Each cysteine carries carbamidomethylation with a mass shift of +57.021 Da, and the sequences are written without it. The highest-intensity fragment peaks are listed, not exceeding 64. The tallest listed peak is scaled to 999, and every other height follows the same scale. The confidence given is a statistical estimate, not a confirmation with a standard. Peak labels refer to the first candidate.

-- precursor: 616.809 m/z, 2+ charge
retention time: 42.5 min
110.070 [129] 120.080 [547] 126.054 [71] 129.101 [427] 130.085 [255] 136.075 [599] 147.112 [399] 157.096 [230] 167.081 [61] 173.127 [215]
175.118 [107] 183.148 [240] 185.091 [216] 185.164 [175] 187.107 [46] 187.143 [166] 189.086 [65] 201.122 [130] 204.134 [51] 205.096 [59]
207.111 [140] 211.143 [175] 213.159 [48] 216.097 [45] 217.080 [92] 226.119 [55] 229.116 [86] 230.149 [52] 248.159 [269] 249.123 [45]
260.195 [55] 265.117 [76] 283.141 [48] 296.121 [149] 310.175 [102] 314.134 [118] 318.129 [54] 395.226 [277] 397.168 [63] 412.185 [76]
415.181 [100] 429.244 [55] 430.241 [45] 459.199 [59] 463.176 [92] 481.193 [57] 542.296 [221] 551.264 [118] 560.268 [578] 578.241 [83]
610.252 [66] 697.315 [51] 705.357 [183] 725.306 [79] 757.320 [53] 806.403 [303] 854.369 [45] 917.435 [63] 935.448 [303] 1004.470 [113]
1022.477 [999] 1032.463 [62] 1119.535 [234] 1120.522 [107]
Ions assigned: 1022.48 -> y8, 136.08 -> immonium Y, 560.27 -> y9++, 120.08 -> immonium F, 129.10 -> y1-H2O, 147.11 -> y1, 806.40 -> y6, 935.45 -> y7, 395.23 -> y3, 248.16 -> y2, 130.09 -> y1-NH3, 183.15 -> a2, 1119.54 -> y9, 157.10 -> PS-CO internal, 542.30 -> y4, 185.09 -> PS internal, 705.36 -> y5, 211.14 -> b2, 296.12 -> PSE-H2O internal, 551.26 -> y9-H2O++, 314.13 -> PSE internal, 1004.47 -> y8-H2O, 415.18 -> PSET internal, 217.08 -> SE internal, 578.24 -> PSETY internal, 725.31 -> PSETYF internal, 265.12 -> TY internal, 412.19 -> TYF internal, 189.09 -> SE-CO internal, 917.44 -> y7-H2O, 167.08 -> PS-H2O internal, 481.19 -> SETY internal, 318.13 -> SET internal, 230.15 -> y2-H2O, 249.12 -> FT internal
Call: LPSETYFFTK
Match confidence: 0.99
PTMs: none
Molecular formula: C60H85N11O17
Calculated monoisotopic mass: 1231.6125 Da
Matched intensity: 76%
Bonds covered: 9 of 9
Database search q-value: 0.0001
Order not shown by the fragments: none

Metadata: The sample is from Homo sapiens. Conditions of this sample: strain: A549; material: cell lysate immunoprecipitate; genotype: FGFR3 overexpression; extract: anti-FLAG immunoprecipitation. Proteolytic enzyme: trypsin. The peptide ions were fragmented by HCD; the mass spectrometer was Orbitrap Exploris 480.